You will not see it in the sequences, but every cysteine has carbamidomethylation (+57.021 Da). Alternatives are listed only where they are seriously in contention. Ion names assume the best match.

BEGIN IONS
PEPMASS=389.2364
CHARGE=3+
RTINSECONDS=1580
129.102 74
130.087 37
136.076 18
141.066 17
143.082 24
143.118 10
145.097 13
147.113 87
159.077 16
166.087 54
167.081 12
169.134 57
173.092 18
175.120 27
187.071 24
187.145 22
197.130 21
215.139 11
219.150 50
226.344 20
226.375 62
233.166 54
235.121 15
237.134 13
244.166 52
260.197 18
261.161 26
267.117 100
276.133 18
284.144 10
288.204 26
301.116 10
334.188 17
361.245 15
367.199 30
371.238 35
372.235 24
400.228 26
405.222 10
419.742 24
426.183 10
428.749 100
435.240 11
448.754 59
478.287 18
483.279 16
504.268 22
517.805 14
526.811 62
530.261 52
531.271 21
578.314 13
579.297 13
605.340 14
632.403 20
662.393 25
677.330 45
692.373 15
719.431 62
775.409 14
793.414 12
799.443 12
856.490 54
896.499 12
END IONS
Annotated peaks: y1 +K (147.11); y2 +L (260.20); y3 +T (361.25); y6 +SAL (632.40); y7 +S (719.43); y8 +H (856.49); y8(2+) (428.75); y9(2+) +V (478.29); y10(2+) +P (526.81); b7 (692.37); y1-H2O (129.10); y1-NH3 (130.09); y8-H2O(2+) (419.74); y10-H2O(2+) (517.81); internal PVH (334.19)
Potential peptides: {"IPVHSSALTLK": "99%"}
Modified residues: none; Chemical formula: C53H92N14O15; Mass error: +0.6 ppm; Intensity explained: 33%; Bond coverage: 9 of 10; Protein: Protein WWC3 (WWC3, Q9ULE0); Neutral mass: 1164.687 Da; Residues whose order the peaks leave open: S6-A7

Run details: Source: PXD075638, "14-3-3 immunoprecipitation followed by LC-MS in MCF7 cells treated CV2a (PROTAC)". The sample was sourced from Homo sapiens. Recorded for this sample: strain: MCF7; material: cells; extract: pan-14-3-3 immunoprecipitation. Proteins were subjected to digestion with trypsin. Setup: Orbitrap Exploris 480, HCD.